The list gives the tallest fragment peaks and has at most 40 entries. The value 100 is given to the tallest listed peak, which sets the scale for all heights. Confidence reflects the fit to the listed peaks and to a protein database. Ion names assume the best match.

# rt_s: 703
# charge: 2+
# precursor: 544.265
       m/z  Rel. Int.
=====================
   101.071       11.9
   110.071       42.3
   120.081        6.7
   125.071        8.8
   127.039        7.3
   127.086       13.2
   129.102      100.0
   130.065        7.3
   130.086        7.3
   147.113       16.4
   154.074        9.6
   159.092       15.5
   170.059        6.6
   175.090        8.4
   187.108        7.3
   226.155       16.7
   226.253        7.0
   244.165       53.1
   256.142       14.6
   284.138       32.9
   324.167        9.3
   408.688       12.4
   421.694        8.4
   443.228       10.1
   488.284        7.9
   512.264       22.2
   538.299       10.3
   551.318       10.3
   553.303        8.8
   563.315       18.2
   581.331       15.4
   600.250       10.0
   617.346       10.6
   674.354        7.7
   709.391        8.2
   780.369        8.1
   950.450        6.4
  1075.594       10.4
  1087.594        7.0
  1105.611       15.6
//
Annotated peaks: 147.113 y1+ +K | 244.165 y2+ +P | 488.284 y4+ +PF | 950.450 y7+ +K[Carboxymethyl]EM[Oxidation] | 324.167 b2+ +HK[Carboxymethyl] | 600.250 b4+ +EM[Oxidation] | 129.102 y1-H2O+ | 130.086 y1-NH3+ | 226.155 y2-H2O+ | 780.369 b6-CH4SO+ | 512.264 parent-CH4SO++ | 110.071 immonium H | 120.081 immonium F
Best candidate: HK[Carboxymethyl]EM[Oxidation]PFPK, leaning
Measured neutral mass: 1086.515 Da

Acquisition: The origin of the sample is Homo sapiens. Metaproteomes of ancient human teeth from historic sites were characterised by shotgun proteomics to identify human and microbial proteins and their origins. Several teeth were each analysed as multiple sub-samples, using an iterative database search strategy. Experimental condition: material: ancient tooth. Digestion was done with trypsin. Acquisition was done on Orbitrap Exploris 480.